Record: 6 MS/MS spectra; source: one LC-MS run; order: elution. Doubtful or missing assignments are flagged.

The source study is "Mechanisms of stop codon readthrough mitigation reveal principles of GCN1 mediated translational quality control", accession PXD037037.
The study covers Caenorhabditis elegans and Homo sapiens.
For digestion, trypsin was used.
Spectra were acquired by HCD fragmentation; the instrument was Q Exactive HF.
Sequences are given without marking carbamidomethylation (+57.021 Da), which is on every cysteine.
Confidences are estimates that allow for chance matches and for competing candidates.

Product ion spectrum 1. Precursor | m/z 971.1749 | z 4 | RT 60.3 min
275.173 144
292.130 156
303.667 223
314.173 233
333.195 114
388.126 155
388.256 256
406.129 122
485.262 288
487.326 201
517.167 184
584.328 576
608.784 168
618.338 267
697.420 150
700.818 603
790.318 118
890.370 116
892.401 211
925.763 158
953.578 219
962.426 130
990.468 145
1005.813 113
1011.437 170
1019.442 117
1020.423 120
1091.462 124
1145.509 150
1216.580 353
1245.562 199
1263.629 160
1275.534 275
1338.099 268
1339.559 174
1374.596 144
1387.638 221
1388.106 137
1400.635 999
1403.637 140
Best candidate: ALEEEEM[Oxidation]EQVGQAEHLEEEHDPSPEEQDREWK with an M+3 precursor
Match confidence: 90%
Other candidates: none close
Bond coverage: 11 of 31
Organism: Homo sapiens
Order not fixed by the main ion series: A1-E3, E4-Q9, G11-Q12, A13-E14, H15-L16, E17-D21, P22-S23, P24-E25, E26-D28, R29-E30, W31-K32
Assigned peaks: 333.195: y2, 618.338: y4, 990.468: y7, 1216.580: y9, 608.784: y9^2+, 1400.635: y11, 700.818: y11^2+, 1020.423: y16^2+, 1145.509: y18^2+, 1245.562: y20^2+, 1338.099: y22^2+, 892.401: y22^3+, 1387.638: y23^2+, 314.173: b3, 1011.437: y16-H2O^2+, 406.129: int. EEM[Oxidation]

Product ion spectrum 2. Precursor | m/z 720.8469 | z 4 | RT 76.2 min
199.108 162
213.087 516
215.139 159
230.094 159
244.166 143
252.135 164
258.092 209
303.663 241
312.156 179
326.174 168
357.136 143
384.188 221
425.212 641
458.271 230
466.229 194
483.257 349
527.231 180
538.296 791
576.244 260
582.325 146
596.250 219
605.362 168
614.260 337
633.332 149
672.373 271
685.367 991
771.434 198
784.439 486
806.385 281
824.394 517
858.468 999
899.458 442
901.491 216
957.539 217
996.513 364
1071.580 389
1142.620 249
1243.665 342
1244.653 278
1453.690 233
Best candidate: EM[Oxidation]LHSPLPCTGGKPSGDTPDVFISYR with an M+3 precursor
Match confidence: 90%
Other candidates: none close
Bond coverage: 10 of 25
Organism: Homo sapiens
Order not fixed by the main ion series: E1-H4, P6-L7, P8-K13, P14-T18, S24-R26
Assigned peaks: 425.212: y3, 538.296: y4, 685.367: y5, 784.439: y6, 899.458: y7, 996.513: y8, 1453.690: y13, 527.231: b4, 614.260: b5, 824.394: b7, 213.087: b2-CH4SO, 596.250: b5-H2O, 806.385: b7-H2O, 199.108: int. TP, 230.094: int. PC-CO, 258.092: int. PC, 312.156: int. PDV, 357.136: int. PSGD

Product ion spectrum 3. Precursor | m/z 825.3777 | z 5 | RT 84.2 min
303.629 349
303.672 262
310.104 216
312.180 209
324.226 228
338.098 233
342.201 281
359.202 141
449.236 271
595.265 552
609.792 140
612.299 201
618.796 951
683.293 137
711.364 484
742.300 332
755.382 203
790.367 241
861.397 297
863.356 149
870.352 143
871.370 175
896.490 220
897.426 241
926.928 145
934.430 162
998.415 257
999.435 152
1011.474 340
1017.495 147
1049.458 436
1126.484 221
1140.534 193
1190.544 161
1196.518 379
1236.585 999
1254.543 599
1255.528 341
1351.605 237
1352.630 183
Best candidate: RGSMYM[Oxidation]QQQQPLLSTQDFNMAADIDPQNADVYHHR with an M+1 precursor
Match confidence: 85%
Other candidates: RGSMYM[Oxidation]QQQQPLLSTQDFN[Deamidated]MAADIDPQNADVYHHR (5%); RGSM[Oxidation]YMQQQQPLLSTQDFNMAADIDPQNADVYHHR with an M+1 precursor (5%)
Bond coverage: 17 of 34
Organism: Homo sapiens
Order not fixed by the main ion series: R1-Y5, L12-N19, D23-D25, P26-Q27, A29-D30, H34-R35
Assigned peaks under the best match: 312.180: y2, 449.236: y3, 612.299: y4, 711.364: y5, 897.426: y7, 1011.474: y8, 1236.585: y10, 618.796: y10^2+, 790.367: y13^2+, 861.397: y15^2+, 926.928: y16^2+, 595.265: b5, 742.300: b6, 870.352: b7, 998.415: b8, 1126.484: b9, 1254.543: b10, 1351.605: b11, 609.792: y10-H2O^2+, 324.226: int. PLL

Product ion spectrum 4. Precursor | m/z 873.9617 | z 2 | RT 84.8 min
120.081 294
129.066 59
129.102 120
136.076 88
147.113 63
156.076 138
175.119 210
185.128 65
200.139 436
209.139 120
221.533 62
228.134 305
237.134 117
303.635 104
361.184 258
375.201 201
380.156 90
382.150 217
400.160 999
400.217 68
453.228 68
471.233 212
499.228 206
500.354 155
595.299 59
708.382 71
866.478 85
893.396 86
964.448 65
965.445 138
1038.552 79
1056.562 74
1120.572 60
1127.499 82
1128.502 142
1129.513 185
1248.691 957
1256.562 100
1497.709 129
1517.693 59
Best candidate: FDHVPLATPN[Ammonia-loss]GDVLIR
Match confidence: 35%
Other candidates: none close
Assigned peaks: 175.119: y1, 500.354: y4, 866.478: y8, 1038.552: y10, 1248.691: y12, 400.160: b3, 499.228: b4, 382.150: b3-H2O, 471.233: a4, 185.128: int. LA, 209.139: int. HV-CO, 237.134: int. HV, 120.081: imm F

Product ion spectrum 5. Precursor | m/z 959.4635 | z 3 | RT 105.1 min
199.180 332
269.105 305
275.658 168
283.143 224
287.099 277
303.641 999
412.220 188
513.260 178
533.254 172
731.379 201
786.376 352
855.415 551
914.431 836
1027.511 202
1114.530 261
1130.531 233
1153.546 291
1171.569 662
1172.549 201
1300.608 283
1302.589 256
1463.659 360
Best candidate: MHPALSAFPSNIFYEGSLQN[Ammonia-loss]GVTAADR
Match confidence: 35%
Other candidates: none close
Assigned peaks: 786.376: y8, 914.431: y9, 1027.511: y10, 1114.530: y11, 1171.569: y12, 1300.608: y13, 1463.659: y14, 269.105: b2, 855.415: b8, 1153.546: b11, 1172.549: b22^2+, 412.220: int. PSNI

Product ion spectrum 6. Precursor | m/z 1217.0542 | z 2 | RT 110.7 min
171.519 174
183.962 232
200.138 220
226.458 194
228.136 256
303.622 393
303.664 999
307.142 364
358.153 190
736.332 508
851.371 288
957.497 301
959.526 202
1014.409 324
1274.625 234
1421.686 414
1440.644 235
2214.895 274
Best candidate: NLQTCM[Oxidation]EVLEALYDGSLGDCK with an M+1 precursor
Match confidence: 90%
Other candidates: none close
Bond coverage: 6 of 20
Organism: Homo sapiens
Order not fixed by the main ion series: N1-L2, Q3-V8, L9-L12, G15-D19, C20-K21
Assigned peaks: 307.142: y2, 736.332: y7, 851.371: y8, 1014.409: y9, 1440.644: y13, 228.136: b2, 200.138: a2